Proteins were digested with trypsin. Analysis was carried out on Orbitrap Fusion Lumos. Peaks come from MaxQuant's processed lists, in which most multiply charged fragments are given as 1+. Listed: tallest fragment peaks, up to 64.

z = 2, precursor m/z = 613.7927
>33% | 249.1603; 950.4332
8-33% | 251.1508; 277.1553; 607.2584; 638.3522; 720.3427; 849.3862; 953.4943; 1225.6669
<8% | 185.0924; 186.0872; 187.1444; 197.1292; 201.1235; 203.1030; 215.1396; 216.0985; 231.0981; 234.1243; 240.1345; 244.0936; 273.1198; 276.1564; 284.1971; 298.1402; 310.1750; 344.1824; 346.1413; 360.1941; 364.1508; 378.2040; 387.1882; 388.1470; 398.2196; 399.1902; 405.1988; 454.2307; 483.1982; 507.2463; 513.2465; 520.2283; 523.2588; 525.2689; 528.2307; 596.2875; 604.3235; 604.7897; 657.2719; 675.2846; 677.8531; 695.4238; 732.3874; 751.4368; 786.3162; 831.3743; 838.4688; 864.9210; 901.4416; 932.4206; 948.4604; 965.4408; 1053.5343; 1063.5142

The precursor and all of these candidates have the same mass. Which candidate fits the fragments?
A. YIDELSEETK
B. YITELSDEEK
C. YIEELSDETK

Choice B (YITELSDEEK). Number of matched b and y ions: 3 for A, 11 for B and 3 for C.

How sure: 0.99
Labelled peaks:
  187.14 int. IT-28
  197.13 int. IT-18
  201.12 int. LS
  203.10 int. TE-28
  215.14 int. IT
  231.10 int. TE
  249.16 a2
  276.16 y2
  277.16 b2
  344.18 int. ITE
  360.19 b3-18
  378.20 b3
  387.19 y3-18
  405.20 y3
  507.25 b4
  520.23 y4
  523.26 y9-18^2
  604.79 prec-18^2
  607.26 y5
  720.34 y6
  831.37 y7-18
  849.39 y7
  932.42 y8-18
  950.43 y8
  1063.51 y9